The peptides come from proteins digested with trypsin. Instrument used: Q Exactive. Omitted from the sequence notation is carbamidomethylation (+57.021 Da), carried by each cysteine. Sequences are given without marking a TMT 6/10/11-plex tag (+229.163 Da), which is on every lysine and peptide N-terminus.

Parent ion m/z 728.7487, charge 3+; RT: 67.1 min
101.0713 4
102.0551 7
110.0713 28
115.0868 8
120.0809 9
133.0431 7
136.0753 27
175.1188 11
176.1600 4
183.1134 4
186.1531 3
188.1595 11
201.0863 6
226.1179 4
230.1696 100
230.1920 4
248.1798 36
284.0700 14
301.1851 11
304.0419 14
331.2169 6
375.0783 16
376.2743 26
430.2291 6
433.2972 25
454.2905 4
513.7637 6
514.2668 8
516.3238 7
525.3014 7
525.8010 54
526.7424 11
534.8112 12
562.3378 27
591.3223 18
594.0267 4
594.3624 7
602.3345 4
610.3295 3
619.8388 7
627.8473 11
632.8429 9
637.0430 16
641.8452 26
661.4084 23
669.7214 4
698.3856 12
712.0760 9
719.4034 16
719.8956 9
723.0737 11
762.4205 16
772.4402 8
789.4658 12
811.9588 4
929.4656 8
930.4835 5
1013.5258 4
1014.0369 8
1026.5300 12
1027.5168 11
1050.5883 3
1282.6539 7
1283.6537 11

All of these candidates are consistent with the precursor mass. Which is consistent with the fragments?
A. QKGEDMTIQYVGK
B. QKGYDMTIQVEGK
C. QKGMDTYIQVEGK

Choice B, QKGYDMTIQVEGK.

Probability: 99%
Peak assignments: 230.1696 intact tag, 525.8010 b5++, 562.3378 y3+, 136.0753 Y immonium, 641.8452 b7++, 376.2743 y1+, 433.2972 y2+, 661.4084 y4+, 591.3223 b6++, 762.4205 b9++, 789.4658 y5+, 698.3856 b8++, 723.0737 precursor-NH3+++, 632.8429 b7-H2O++, 772.4402 y5-NH3+, 102.0551 E immonium, 811.9588 b10++, 101.0713 Q immonium, 1050.5883 b5+